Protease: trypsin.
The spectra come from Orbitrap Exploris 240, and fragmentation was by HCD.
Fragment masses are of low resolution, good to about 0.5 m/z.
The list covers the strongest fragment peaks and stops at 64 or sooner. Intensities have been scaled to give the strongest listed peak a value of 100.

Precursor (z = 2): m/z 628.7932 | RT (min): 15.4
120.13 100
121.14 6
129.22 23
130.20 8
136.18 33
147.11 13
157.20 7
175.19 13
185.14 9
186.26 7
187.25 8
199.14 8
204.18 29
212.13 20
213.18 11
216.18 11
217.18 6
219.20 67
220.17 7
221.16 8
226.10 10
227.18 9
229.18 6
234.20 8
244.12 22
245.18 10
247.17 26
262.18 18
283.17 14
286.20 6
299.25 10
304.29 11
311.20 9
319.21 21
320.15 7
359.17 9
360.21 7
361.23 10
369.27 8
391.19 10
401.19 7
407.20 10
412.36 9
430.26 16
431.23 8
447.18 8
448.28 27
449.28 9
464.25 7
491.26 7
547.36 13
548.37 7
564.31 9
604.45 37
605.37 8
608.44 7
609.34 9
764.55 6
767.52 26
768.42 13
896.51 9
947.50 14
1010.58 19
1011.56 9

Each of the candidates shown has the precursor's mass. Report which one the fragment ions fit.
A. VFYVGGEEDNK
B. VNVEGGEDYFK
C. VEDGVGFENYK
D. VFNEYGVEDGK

D - VFNEYGVEDGK. Matches among the b and y ions: 3 for A, 1 for B, 4 for C and 11 for D.

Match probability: 99%
Peak labels: y1 at 147.11 | y2 at 204.18 | y3 at 319.21 | y4 at 448.28 | y5 at 547.36 | y6 at 604.45 | y7 at 767.52 | y8 at 896.51 | y9 at 1010.58 | b2 at 247.17 | b3 at 361.23 | y1-H2O at 129.22 | y2-NH3 at 187.25 | y4-H2O at 430.26 | b2-H2O at 229.18 | a2 at 219.20 | F immonium at 120.13 | Y immonium at 136.18 | y4 isotope at 449.28 | y6 isotope at 605.37 | y7 isotope at 768.42 | y9 isotope at 1011.56